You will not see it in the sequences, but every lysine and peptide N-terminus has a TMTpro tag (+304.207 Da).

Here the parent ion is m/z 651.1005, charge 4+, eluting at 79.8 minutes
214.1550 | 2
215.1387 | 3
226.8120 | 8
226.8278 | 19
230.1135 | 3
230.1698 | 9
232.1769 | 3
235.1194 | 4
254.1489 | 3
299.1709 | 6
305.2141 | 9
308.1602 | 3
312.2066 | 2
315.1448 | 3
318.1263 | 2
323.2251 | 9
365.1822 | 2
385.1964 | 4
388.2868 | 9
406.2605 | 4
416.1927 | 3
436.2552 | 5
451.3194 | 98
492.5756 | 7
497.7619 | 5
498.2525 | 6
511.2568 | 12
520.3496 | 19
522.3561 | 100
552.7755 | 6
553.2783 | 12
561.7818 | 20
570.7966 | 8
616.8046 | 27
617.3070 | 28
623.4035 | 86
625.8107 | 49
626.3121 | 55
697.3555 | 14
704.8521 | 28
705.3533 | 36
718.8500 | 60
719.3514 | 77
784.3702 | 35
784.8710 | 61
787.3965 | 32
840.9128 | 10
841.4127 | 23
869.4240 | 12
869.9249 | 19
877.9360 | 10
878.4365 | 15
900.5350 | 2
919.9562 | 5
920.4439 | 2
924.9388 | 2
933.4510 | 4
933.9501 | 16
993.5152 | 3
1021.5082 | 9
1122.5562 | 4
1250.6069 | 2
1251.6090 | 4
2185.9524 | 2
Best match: MTSYPHTQWMLGQLTAK - 99%
Mods: only the fixed ones
Elemental formula: C105[13C]14H187N25[15N]4O31S2
Error: -0.4 ppm
Matched intensity: 75%
Bonds covered: 13 of 16
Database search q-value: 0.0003
From protein: Pyruvate dehydrogenase E1 component (ace, Q6MQR6)
Residues: 446-462
Organism: Bdellovibrio bacteriovorus
Observed mass: 2600.373 Da
Residues whose order the peaks leave open: T2-Y4, P5-H6
Matched peaks:
215.14	internal LT
230.11	internal TQ
235.12	internal PH
299.17	internal LGQ
305.21	cleaved tag
312.21	y3++
315.14	internal QW
318.13	internal WM
416.19	internal TQW
436.26	b1
451.32	y1
511.26	b6++
522.36	y2
552.78	b7-H2O++
561.78	b7++
616.80	b8-H2O++
617.31	b8-H2O++ M+1
623.40	y3
625.81	b8++
626.31	b8++ M+1
718.85	b9++
719.35	b9++ M+1
784.37	b10++
784.87	b10++ M+1
787.40	b4
840.91	b11++
869.42	b12++
869.92	b12++ M+1
924.94	b13-NH3++
933.45	b13++
993.52	a6
1021.51	b6
1122.56	b7
1250.61	b8

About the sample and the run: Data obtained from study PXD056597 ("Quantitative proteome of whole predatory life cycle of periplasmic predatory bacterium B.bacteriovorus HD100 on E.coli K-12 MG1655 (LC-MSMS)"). Organism: Bdellovibrio bacteriovorus HD100. Recorded for this sample: strain: HD100 and K-12 MG1655; material: cell pellet; genotype: wild type; medium: Ca/HEPES buffer. Proteins were proteolysed with trypsin. Mass spectrometer: Orbitrap Fusion Lumos.